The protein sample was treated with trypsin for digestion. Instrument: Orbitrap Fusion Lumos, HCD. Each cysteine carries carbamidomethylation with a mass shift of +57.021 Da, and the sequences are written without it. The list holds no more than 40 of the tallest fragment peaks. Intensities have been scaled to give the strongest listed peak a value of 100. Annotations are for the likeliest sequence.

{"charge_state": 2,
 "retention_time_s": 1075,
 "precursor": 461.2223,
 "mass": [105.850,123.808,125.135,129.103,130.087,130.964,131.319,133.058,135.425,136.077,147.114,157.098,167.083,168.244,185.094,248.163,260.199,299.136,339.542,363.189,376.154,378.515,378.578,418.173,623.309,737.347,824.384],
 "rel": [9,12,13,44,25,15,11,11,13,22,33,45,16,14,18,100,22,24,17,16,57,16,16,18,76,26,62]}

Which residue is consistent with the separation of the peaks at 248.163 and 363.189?
The gap comes to 115.026. The residue that fits is aspartate (D), residue mass 115.027.

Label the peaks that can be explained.
147.11 is y1 +K | 248.16 is y2 +T | 363.19 is y3 +D | 623.31 is y5 +PY | 737.35 is y6 +N | 824.38 is y7 +S | 185.09 is b2 +PS | 299.14 is b3 +N | 129.10 is y1-H2O | 130.09 is y1-NH3 | 167.08 is b2-H2O | 157.10 is a2 | 376.15 is int(PYD) | 136.08 is imm Y

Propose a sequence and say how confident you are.
1) PSNPYDTK (99%)

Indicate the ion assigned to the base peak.
The peak at m/z 248.163 belongs to y2, i.e. the last 2 residues (TK), charge 1+.

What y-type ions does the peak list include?
y1, y2, y3, y5, y6 and y7.

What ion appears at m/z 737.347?
m/z 737.347 represents y6, namely the last 6 residues (NPYDTK), charge 1+.

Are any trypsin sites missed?
Missed cleavages: none.